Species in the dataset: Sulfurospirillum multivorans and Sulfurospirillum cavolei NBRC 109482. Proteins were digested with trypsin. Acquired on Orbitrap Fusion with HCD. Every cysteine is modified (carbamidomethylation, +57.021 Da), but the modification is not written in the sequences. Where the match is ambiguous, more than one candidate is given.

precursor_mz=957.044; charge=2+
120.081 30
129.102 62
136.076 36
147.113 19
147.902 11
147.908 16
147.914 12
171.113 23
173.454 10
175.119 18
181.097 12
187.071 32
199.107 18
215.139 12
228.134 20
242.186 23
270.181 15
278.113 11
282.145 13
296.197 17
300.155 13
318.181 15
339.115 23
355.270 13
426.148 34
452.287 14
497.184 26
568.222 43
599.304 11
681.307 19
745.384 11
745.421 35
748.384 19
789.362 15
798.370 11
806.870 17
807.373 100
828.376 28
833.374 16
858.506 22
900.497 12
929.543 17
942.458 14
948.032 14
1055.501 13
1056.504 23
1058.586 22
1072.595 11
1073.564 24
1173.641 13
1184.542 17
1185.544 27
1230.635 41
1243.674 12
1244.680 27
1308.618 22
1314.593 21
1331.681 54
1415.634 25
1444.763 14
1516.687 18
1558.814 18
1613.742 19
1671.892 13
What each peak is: y1 = 175.119, y7 = 745.421, y8 = 858.506, y9 = 929.543, y10 = 1058.586, y12 = 1230.635, y13 = 1331.681, y14 = 1444.763, y15 = 1558.814, y16 = 1671.892, y17++ = 900.497, b2 = 242.186, b3 = 355.270, b4-NH3 = 452.287, precursor-H2O++ = 948.032
Best candidate: IKLNLTGDEAIGAEIVTR [0.99]
Formula: C83H145N23O28
Calculated monoisotopic mass: 1912.0629 Da
Explained intensity: 24%
Backbone bonds with an ion: 11 of 17
Taxon: Sulfurospirillum multivorans
Precursor neutral mass: 1912.073 Da
Order not fixed by the main ion series: G7-D8, G12-T17